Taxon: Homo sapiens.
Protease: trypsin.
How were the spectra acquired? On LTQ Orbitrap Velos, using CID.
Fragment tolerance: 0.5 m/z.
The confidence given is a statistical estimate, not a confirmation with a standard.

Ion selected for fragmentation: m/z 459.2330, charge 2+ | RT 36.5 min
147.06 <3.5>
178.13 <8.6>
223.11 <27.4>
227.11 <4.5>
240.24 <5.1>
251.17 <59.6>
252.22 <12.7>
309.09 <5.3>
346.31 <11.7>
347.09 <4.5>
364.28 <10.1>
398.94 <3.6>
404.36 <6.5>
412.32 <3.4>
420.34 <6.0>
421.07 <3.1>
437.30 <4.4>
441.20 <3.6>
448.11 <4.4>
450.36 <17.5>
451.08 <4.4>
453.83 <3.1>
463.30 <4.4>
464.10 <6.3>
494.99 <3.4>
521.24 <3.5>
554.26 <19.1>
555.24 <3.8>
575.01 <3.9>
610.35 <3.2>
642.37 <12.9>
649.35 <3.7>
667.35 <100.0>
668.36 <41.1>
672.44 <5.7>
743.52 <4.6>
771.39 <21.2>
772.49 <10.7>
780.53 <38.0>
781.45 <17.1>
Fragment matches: 147.06 (y1 +K) | 554.26 (y4 +MM[Oxidation]E) | 667.35 (y5 +L) | 780.53 (y6 +L) | 251.17 (b2 +HL) | 364.28 (b3 +L) | 642.37 (b5 +MM[Oxidation]) | 771.39 (b6 +E) | 649.35 (y5-H2O) | 346.31 (b3-H2O) | 223.11 (a2) | 450.36 (p-H2O²⁺) | 555.24 (y4+i) | 668.36 (y5+i) | 772.49 (b6+i) | 781.45 (y6+i)
Best hit: HLLMM[Oxidation]EK - 80%; else HLLM[Oxidation]MEK - 20%
Precursor neutral mass: 916.451 Da